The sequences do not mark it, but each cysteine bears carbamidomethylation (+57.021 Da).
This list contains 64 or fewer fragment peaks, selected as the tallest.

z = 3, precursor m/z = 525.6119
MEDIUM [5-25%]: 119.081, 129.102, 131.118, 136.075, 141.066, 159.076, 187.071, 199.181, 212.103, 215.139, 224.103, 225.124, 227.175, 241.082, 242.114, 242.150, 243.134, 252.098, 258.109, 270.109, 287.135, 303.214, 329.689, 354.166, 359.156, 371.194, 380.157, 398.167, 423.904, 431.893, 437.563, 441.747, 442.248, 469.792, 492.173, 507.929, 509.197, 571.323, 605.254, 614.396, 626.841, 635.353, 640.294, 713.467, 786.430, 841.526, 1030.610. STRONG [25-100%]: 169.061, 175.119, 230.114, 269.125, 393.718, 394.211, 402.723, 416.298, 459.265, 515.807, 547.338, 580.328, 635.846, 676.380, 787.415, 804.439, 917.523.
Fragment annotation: y1 +R 175.12; y2 +K 303.21; y3 +I 416.30; y4 +M 547.34; y5 +E 676.38; y6 +Q 804.44; y6^2+ 402.72; y7 +L 917.52; y7^2+ 459.27; y8 +L 1030.61; y8^2+ 515.81; y9^2+ +E 580.33; b2 +EG 187.07; y5-H2O^2+ 329.69; y6-H2O 786.43; y6-NH3 787.42; y6-H2O^2+ 393.72; y6-NH3^2+ 394.21; y9-H2O^2+ 571.32; y10-H2O^2+ 635.35; y10-NH3^2+ 635.85; b2-H2O 169.06; b3-H2O 270.11; b4-H2O 398.17; b6-H2O 640.29; a2 159.08; internal LL-CO 199.18; internal TQ-H2O 212.10; internal EL-CO 215.14; internal EL-H2O 225.12; internal LL 227.18; internal TQ 230.11; internal LQ 242.15; internal EL 243.13; internal QE 258.11; internal GTQ-H2O 269.13; internal GTQ 287.14; internal TQE 359.16; internal QEL 371.19
Candidate sequences: {"EGTQELLQEMIKR": "99%"}
Mods: none
Elemental formula: C66H115N19O23S
Theoretical neutral mass: 1573.8134 Da
Error: +0.3 ppm
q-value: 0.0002
Order not shown by the fragments: E1-G2, T3-Q4

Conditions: Digested with trypsin. Precursors were fragmented using HCD; instrument: Orbitrap Exploris 480.